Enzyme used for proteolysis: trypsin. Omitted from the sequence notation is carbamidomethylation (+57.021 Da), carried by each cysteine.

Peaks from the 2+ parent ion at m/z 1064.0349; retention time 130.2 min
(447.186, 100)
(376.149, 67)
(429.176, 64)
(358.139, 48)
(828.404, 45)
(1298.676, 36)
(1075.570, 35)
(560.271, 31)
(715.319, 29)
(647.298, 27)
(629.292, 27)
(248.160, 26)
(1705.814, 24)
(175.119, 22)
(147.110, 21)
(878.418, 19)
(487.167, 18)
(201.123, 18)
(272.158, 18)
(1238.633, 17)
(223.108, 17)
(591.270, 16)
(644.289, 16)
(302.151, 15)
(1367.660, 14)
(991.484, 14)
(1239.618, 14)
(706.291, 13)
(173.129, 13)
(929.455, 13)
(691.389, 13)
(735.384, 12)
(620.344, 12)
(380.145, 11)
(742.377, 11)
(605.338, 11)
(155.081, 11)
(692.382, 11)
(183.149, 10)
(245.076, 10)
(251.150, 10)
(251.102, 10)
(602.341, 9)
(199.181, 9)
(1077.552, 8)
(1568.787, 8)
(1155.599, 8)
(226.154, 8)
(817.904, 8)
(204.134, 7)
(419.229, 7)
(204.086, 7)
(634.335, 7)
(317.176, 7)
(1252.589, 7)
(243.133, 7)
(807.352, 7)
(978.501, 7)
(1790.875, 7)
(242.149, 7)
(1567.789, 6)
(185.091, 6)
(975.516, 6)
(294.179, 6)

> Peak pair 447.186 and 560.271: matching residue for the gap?
The match is leucine or isoleucine (L/I): gap 113.085, residue mass 113.084.

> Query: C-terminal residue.
K (lysine).

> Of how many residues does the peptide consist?
A total of 19 residues.

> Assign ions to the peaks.
147.110 y1 +K, 248.160 y2 +T, 634.335 y6, 735.384 y7 +T, 978.501 y9 +KD, 1075.570 y10 +P, 1238.633 y11 +Y, 1367.660 y12 +E, 1567.789 y14 +SI, 376.149 b3 +[Gln->pyro-Glu]-QYT, 447.186 b4 +A, 560.271 b5 +L, 647.298 b6 +S, 358.139 b3-H2O, 429.176 b4-H2O, 629.292 b6-H2O, 742.377 b7-H2O, 173.129 int. LS-CO, 201.123 int. LS, 226.154 int. PK, 243.133 int. IE, 272.158 int. ALS, 644.289 int. PKDTSD, 1568.787 y14 13C

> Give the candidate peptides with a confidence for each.
[Gln->pyro-Glu]-QYTALSIEYPKDTSDAITK (highly likely)

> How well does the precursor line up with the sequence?
Error +6.3 ppm vs. calculated m/z 1064.0282.